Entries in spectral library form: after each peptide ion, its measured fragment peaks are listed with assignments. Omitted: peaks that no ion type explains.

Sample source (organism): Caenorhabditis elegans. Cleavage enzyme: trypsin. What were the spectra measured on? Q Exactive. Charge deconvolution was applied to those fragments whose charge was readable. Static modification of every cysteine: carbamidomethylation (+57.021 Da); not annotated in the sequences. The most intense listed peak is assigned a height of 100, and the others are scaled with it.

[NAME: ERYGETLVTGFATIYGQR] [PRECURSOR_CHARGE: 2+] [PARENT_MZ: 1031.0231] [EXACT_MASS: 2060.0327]
mz=158.092 int=5 (y1-NH3)
mz=175.119 int=29 (y1)
mz=269.124 int=15 (b2-NH3)
mz=286.151 int=16 (b2)
mz=343.172 int=6 (y3-NH3)
mz=360.199 int=4 (y3)
mz=506.236 int=14 (b4)
mz=523.261 int=9 (y4)
mz=635.275 int=17 (b5)
mz=948.480 int=12 (b8)
mz=1012.519 int=28 (y9)
mz=1113.563 int=34 (y10)
mz=1212.637 int=24 (y11)
mz=1253.617 int=6 (b11)
mz=1324.657 int=5 (b12)
mz=1425.702 int=4 (b13)
mz=1426.767 int=23 (y13)
mz=1510.788 int=8 (a14)
mz=1538.787 int=18 (b14)
mz=1612.837 int=5 (y15)
mz=1701.832 int=7 (b15)
mz=1758.854 int=5 (b16)
mz=1775.899 int=25 (y16)
mz=1858.934 int=5 (a17)
mz=1886.920 int=13 (b17)
mz=1931.997 int=100 (y17)
Assignment confidence: very high, 99%

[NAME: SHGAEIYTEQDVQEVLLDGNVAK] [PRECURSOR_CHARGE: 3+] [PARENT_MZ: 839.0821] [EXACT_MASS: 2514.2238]
mz=147.113 int=49 (y1)
mz=258.109 int=39 (int GAE)
mz=488.282 int=41 (y5)
mz=595.282 int=19 (b6)
mz=603.311 int=39 (y6)
mz=716.396 int=100 (y7)
mz=758.345 int=52 (b7)
mz=820.418 int=22 (y15-NH3++)
mz=829.475 int=80 (y8)
mz=841.377 int=20 (b8-H2O)
mz=859.389 int=26 (b8)
mz=928.551 int=54 (y9)
mz=1057.590 int=41 (y10)
mz=1185.637 int=19 (y11)
mz=1231.522 int=35 (b11)
Assignment confidence: very high, 99%

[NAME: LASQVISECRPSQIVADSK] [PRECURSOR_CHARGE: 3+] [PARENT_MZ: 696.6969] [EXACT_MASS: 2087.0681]
mz=147.112 int=16 (y1)
mz=157.133 int=31 (a2)
mz=185.128 int=45 (b2)
mz=234.145 int=56 (y2)
mz=315.164 int=10 (int SQV)
mz=349.171 int=6 (y3)
mz=420.205 int=9 (y4)
mz=630.815 int=8 (y11++)
mz=795.404 int=82 (y14++)
mz=1476.707 int=100 (y13)
mz=1688.860 int=91 (y15)
mz=1903.952 int=75 (y17)
mz=1974.984 int=20 (y18)
Assignment confidence: very high, 99%

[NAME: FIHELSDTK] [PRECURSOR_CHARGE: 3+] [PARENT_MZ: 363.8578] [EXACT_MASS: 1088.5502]
mz=147.113 int=32 (y1)
mz=230.150 int=18 (y2-H2O)
mz=233.165 int=13 (a2)
mz=248.161 int=100 (y2)
mz=362.183 int=6 (int IHE-H2O)
mz=380.195 int=28 (int IHE)
mz=398.220 int=29 (b3)
mz=450.220 int=22 (y4)
mz=527.262 int=13 (b4)
mz=563.305 int=6 (y5)
mz=674.337 int=5 (y6-H2O)
mz=692.348 int=18 (y6)
mz=829.407 int=35 (y7)
mz=942.490 int=7 (y8)
Assignment confidence: very high, 99%